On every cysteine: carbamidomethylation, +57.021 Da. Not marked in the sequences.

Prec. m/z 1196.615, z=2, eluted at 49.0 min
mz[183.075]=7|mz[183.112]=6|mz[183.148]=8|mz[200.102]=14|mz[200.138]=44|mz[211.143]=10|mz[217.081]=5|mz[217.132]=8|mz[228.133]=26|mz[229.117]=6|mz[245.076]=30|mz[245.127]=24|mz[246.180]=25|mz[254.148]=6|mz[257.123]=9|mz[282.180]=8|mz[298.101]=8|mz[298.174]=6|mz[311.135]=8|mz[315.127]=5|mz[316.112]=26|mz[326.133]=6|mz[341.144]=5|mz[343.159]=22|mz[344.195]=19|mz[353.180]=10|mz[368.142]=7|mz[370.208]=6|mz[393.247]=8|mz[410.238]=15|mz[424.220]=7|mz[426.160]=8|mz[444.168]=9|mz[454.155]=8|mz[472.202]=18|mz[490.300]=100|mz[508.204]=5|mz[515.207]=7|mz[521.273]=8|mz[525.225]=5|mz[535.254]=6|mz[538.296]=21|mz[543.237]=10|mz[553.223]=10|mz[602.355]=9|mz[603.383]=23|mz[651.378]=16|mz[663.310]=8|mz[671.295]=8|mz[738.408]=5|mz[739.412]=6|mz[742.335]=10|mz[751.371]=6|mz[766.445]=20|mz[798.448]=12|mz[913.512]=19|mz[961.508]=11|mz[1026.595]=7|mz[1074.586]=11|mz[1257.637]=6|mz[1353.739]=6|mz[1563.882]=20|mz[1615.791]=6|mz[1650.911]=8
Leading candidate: NIDEAQASPLAQQLFYLPFVK (good)
Modifications: none; Theoretical neutral mass: 2391.2474 Da; Matched intensity: 79%; Bond coverage: 15 of 20; Protein: Nitrogen-fixing NifU domain protein (Fjoh_1676, A5FJB7); Protein's organism: Flavobacterium johnsoniae
Annotated peaks:
| m/z | ion |
|---|---|
| 490.300 | y4 |
| 200.138 | a2 |
| 245.076 | internal DE |
| 228.133 | b2 |
| 316.112 | internal DEA |
| 246.180 | y2 |
| 245.127 | internal PF |
| 603.383 | y5 |
| 343.159 | b3 |
| 538.296 | internal PLAQQ |
| 1563.882 | y13 |
| 766.445 | y6 |
| 344.195 | internal PFV |
| 913.512 | y7 |
| 472.202 | b4 |
| 651.378 | internal PLAQQL |
| 410.238 | internal PLAQ |
| 200.102 | internal AQ |
| 742.335 | b7 |
| 211.143 | internal PL |
| 543.237 | b5 |
| 257.123 | internal QQ |
| 444.168 | internal DEAQ |
| 393.247 | y3 |
| 311.135 | internal FY |
| 217.132 | internal PF-CO |
| 183.148 | internal PL-CO |
| 298.101 | internal DEA-H2O |
| 1650.911 | y14 |
| 671.295 | b6 |
| 521.273 | internal FYLP |
| 282.180 | internal PLA |
| 424.220 | internal LFY |
| 1026.595 | y8 |
| 298.174 | internal SPL |
| 1353.739 | y11 |
| 370.208 | internal QQL |
| 326.133 | b3-NH3 |
| 229.117 | internal ID |
| 217.081 | internal DE-CO |
| 525.225 | b5-H2O |

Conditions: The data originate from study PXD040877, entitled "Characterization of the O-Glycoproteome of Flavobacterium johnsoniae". Derived from Flavobacterium johnsoniae UW101. Digest: trypsin. The mass spectrometer was Orbitrap Fusion Lumos.